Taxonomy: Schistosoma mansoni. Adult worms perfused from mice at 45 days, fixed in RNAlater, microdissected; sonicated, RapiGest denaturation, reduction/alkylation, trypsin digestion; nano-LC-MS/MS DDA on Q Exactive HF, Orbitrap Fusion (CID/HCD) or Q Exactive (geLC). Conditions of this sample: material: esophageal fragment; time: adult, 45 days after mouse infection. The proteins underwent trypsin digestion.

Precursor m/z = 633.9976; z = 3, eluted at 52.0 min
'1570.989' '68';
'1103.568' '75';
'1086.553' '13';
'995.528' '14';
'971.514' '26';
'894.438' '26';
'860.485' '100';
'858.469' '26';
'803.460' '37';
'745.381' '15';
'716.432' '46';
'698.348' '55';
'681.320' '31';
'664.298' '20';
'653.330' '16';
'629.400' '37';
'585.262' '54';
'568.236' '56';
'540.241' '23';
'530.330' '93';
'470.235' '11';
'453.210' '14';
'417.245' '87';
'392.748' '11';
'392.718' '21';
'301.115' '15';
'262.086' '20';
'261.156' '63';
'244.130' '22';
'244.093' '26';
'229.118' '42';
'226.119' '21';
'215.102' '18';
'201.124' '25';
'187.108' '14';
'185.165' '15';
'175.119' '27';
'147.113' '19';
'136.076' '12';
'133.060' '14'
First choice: IDANGNIVDQGSSVLGVNK
Confidence: 0.99
Modifications: none
Molecular formula: C79H134N24O30
Calculated monoisotopic mass: 1898.9698 Da
Error: +0.6 ppm
Bonds covered: 12 of 18
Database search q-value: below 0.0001
Neutral mass: 1898.971 Da
Marked peaks:
860.49: y_9
530.33: y_5
417.25: y_4
1103.57: y_11
261.16: y_2
568.24: b_6-NH3
698.35: b_7
585.26: b_6
716.43: y_7
229.12: b_2
803.46: y_8
629.40: y_6
681.32: b_7-NH3
971.51: y_10-NH3
244.09: int DQ
894.44: b_9-H2O
201.12: a_2
244.13: y_2-NH3
147.11: y_1
215.10: int VD
301.12: int DAN
453.21: b_5-H2O
187.11: int SV
1086.55: y_11-NH3